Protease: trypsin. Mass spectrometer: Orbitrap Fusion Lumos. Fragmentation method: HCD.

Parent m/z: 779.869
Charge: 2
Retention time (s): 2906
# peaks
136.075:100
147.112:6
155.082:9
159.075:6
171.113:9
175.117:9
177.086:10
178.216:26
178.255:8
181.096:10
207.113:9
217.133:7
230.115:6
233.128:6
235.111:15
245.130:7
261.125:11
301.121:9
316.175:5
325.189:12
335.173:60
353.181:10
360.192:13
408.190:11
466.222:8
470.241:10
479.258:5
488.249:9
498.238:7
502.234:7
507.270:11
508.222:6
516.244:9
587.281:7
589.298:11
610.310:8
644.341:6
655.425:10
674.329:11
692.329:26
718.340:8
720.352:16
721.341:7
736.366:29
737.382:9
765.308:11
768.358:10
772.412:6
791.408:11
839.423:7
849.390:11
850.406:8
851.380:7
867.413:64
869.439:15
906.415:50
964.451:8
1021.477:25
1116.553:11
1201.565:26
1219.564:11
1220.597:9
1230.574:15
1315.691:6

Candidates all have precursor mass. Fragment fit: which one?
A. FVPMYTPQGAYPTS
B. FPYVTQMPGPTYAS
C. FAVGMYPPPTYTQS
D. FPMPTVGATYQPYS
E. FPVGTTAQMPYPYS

B, which is FPYVTQMPGPTYAS.

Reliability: firm, 99%
Matched peaks:
177.086  y2+
692.329  y7+
245.130  b2+
408.190  b3+
507.270  b4+
736.366  b6+
867.413  b7+
964.451  b8+
1021.477  b9+
1219.564  b11+
159.075  y2-H2O+
849.390  b7-H2O+
1201.565  b11-H2O+
217.133  a2+
353.181  PGPT internal
360.192  PYV internal
516.244  PGPTY internal
587.281  PGPTYA internal
589.298  PYVTQ internal
136.075  imm. Y